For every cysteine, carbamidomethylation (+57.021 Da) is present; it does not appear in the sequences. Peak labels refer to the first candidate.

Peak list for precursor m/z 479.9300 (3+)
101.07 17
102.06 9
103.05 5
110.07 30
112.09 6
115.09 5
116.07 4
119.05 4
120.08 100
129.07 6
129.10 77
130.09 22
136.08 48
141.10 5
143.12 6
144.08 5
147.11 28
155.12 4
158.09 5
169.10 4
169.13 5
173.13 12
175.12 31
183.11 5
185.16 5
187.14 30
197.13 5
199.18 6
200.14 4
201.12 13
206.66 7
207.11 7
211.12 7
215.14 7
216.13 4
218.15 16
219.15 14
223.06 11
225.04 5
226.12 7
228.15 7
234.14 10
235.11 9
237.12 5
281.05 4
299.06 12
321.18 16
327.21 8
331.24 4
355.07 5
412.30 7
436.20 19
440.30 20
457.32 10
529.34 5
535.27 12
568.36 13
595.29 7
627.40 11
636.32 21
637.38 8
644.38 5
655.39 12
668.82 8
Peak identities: 101.07 -> immonium Q, 112.09 -> immonium R-17, 120.08 -> immonium F, 129.10 -> y1-18, 130.09 -> y1-17, 147.11 -> y1, 211.12 -> b2-17, 216.13 -> y2-18, 228.15 -> b2, 234.14 -> y2, 321.18 -> y3, 327.21 -> b3, 412.30 -> a4, 436.20 -> y4, 440.30 -> b4, 535.27 -> y5, 568.36 -> b5, 627.40 -> a6, 636.32 -> y6, 637.38 -> b6-18, 655.39 -> b6
Best candidate: ARVLQSFTVDSSK
ID confidence: 99%
PTMs: none
Error: +4.0 ppm
Bond coverage: 11 of 12
Protein's organism: Homo sapiens
Neutral mass: 1436.768 Da

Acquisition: The sample was prepared from Homo sapiens. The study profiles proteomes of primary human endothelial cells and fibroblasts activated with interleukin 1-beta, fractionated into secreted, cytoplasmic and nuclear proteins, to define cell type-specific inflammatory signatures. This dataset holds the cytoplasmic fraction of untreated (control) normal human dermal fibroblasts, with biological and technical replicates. Recorded for this sample: material: primary fibroblasts; treatment: untreated control; extract: cytoplasmic fraction; method: LC-MS/MS data-dependent, Q Exactive, label-free. The digesting enzyme was trypsin. MS2 fragmentation method: HCD.